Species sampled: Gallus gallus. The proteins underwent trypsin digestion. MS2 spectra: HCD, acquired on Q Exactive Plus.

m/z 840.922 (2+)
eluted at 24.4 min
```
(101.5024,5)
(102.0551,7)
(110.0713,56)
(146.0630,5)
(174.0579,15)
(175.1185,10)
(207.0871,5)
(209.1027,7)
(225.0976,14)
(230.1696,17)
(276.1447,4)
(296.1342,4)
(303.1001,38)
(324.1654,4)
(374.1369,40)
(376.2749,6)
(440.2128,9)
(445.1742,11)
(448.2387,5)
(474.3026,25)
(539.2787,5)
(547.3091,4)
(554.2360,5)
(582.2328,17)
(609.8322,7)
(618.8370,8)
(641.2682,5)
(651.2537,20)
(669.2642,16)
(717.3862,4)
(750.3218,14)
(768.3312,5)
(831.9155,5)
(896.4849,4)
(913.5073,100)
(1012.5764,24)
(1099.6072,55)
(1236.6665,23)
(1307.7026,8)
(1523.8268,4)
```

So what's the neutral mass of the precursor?
1679.829 Da [(m/z − 1.00728) × 2].

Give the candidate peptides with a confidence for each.
(+42.01)-MEAAHSVPVQDVLSR (almost certain, 99%)

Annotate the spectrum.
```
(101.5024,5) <none>
(102.0551,7) <Imm-E>
(110.0713,56) <Imm-H>
(146.0630,5) <a1>
(174.0579,15) <b1>
(175.1185,10) <y1>
(207.0871,5) <HS-H2O internal>
(209.1027,7) <AH internal>
(225.0976,14) <HS internal>
(230.1696,17) <none>
(276.1447,4) <none>
(296.1342,4) <AHS internal>
(303.1001,38) <b2>
(324.1654,4) <HSV internal>
(374.1369,40) <b3>
(376.2749,6) <none>
(440.2128,9) <PVQD internal>
(445.1742,11) <b4>
(448.2387,5) <none>
(474.3026,25) <y4>
(539.2787,5) <PVQDV internal>
(547.3091,4) <none>
(554.2360,5) <a5>
(582.2328,17) <b5>
(609.8322,7) <y11-H2O++>
(618.8370,8) <y11++>
(641.2682,5) <a6>
(651.2537,20) <b6-H2O>
(669.2642,16) <b6>
(717.3862,4) <y6>
(750.3218,14) <b7-H2O>
(768.3312,5) <b7>
(831.9155,5) <precursor-H2O++>
(896.4849,4) <y8-NH3>
(913.5073,100) <y8>
(1012.5764,24) <y9>
(1099.6072,55) <y10>
(1236.6665,23) <y11>
(1307.7026,8) <y12>
(1523.8268,4) <none>
```

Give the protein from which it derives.
Sarcoplasmic/endoplasmic reticulum calcium ATPase 3 (ATP2A3, Q9YGL9), residues 1 to 15.

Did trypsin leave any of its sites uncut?
None were missed.

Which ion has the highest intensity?
The m/z 913.5073 peak is y8, meaning the last 8 residues (PVQDVLSR), charge 1+.

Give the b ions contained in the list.
b1, b2, b3, b4, b5, b6 and b7.